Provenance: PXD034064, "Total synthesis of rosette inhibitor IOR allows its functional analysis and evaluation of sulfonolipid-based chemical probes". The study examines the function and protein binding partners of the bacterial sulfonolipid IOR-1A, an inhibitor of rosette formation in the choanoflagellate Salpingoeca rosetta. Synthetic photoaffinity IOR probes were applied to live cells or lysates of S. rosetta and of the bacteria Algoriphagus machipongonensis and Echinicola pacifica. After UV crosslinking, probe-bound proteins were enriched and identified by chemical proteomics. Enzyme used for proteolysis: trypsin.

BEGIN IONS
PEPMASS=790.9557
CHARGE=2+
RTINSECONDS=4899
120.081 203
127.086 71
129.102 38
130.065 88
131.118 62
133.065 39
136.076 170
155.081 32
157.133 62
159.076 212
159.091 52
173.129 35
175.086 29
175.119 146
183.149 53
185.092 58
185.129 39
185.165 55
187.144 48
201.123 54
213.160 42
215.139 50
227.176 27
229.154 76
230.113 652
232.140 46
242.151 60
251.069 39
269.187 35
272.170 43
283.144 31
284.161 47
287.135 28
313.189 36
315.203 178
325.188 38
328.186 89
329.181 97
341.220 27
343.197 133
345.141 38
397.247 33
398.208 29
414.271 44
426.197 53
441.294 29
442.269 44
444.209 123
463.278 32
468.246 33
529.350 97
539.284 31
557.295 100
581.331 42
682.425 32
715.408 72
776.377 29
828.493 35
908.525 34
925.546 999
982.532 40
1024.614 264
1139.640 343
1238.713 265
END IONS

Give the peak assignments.
- 157.133: int. AI-CO
- 159.076: b2
- 175.119: y1
- 185.129: int. AI
- 185.165: int. IV-CO
- 213.160: int. IV
- 227.176: int. LL
- 230.113: b3
- 232.140: y2
- 242.151: int. GAI
- 315.203: a4
- 325.188: b4-H2O
- 328.186: int. IVD
- 341.220: int. GAIV
- 343.197: b4
- 414.271: a5
- 442.269: b5
- 463.278: y9^2
- 468.246: int. PIGEA
- 529.350: y5
- 539.284: b6-H2O
- 557.295: b6
- 581.331: int. PIGEAL
- 715.408: y7
- 828.493: y8
- 908.525: y9-NH3
- 925.546: y9
- 1024.614: y10
- 1139.640: y11
- 1238.713: y12

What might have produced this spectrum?
TGAIVDVPIGEALLGR (secure, 99%)

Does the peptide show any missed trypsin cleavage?
None.

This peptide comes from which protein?
ATP synthase subunit alpha (PTSG_09890, F2UNF4, Salpingoeca rosetta), residues 114 to 129.

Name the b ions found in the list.
b2, b3, b4, b5 and b6.